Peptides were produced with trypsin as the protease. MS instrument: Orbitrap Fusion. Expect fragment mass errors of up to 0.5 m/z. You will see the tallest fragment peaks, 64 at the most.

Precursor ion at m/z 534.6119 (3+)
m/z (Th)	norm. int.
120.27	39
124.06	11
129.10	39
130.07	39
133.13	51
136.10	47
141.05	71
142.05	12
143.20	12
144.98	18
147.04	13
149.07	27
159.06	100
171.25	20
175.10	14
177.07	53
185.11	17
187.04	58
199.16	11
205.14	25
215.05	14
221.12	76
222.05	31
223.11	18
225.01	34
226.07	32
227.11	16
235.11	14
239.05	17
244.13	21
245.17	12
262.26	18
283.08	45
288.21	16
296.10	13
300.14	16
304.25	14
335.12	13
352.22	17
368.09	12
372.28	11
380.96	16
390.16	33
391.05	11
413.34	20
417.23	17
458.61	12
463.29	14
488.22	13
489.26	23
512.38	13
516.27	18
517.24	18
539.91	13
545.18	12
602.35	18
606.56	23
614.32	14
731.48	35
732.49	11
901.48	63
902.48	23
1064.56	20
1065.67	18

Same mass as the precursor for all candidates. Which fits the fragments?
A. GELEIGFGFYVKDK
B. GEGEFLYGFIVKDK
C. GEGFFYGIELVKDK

Best fit: C
A count of matched b and y ions gives 7 for A, 8 for B and 13 for C.

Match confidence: secure
Fragment matches:
129.10	y1-18
130.07	y1-17
136.10	Y immonium
147.04	y1
159.06	a2
187.04	b2
244.13	b3 or y2-18
390.16	y3
489.26	y4
602.35	y5
731.48	y6
732.49	y6 13C
901.48	y8
902.48	y8 13C
1064.56	y9